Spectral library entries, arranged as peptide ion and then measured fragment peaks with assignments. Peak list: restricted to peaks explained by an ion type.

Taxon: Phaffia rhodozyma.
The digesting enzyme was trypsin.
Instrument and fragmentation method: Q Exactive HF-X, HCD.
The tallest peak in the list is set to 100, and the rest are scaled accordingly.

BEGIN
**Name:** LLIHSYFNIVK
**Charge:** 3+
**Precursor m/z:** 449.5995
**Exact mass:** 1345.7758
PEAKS
110.071[52.8] "immonium H";120.081[27.2] "immonium F";129.102[23.6] "y1-H2O";130.086[29.2] "y1-NH3";136.076[9.8] "immonium Y";147.113[48.5] "y1";199.180[100.0] "a2";200.139[5.7] "int NI-CO";223.155[15.0] "int IH-CO";225.098[14.8] "int HS"
227.175[17.5] "b2";228.134[6.4] "int NI";228.169[4.3] "y2-H2O";234.124[20.3] "int FN-CO";246.181[32.6] "y2";251.150[50.3] "int IH";262.118[12.6] "int FN";338.182[7.1] "int IHS";359.265[7.1] "y3";364.234[19.4] "int LIH"
375.202[7.9] "int FNI";425.181[5.1] "int YFN";451.265[4.4] "int LIHS";473.308[12.9] "y4";495.264[42.2] "y8-H2O^2+";504.269[93.1] "y8^2+";512.214[11.5] "int SYFN";551.806[10.3] "y9-H2O^2+";560.811[14.8] "y9^2+";617.352[12.4] "y10^2+"
620.375[18.4] "y5";783.439[17.0] "y6";870.471[70.6] "y7";988.525[16.5] "b8";1007.531[18.0] "y8"
END
Match confidence: high

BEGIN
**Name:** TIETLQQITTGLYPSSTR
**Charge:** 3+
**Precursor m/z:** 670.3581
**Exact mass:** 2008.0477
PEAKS
136.076[37.6] "immonium Y";175.119[8.9] "y1";185.092[14.9] "int PS";187.144[83.3] "a2";215.139[33.4] "b2";242.150[7.7] "int LQ";274.145[21.6] "y5^2+";326.171[15.6] "b3-H2O";355.677[7.3] "y6^2+";450.231[10.6] "y4"
530.255[7.7] "y5-NH3";540.302[10.2] "b5-H2O";547.283[100.0] "y5";710.346[40.2] "y6";796.421[7.1] "b7-H2O";814.430[10.6] "b7";823.431[11.5] "y7";880.452[30.9] "y8";981.500[22.7] "y9";1082.547[27.5] "y10"
END
Match confidence: high

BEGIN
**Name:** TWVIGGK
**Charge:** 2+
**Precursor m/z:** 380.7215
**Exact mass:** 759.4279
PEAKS
129.102[15.6] "y1-H2O";130.086[5.7] "y1-NH3";143.118[1.9] "int IG-CO";147.113[14.1] "y1";159.092[9.4] "immonium W";171.113[2.5] "int IG";185.165[11.9] "int VI-CO";186.124[4.9] "y2-H2O";204.134[16.1] "y2";213.160[4.8] "int VI"
243.145[2.2] "y3-H2O";258.160[5.9] "int WV-CO";260.139[88.8] "a2";261.156[77.0] "y3";270.123[3.2] "b2-H2O";286.154[2.8] "int WV";288.134[49.5] "b2";321.684[11.9] "y6-NH3^2+";330.197[2.0] "y6^2+";374.239[48.9] "y4"
387.203[4.5] "b3";473.308[100.0] "y5";659.388[13.2] "y6"
END
Match confidence: high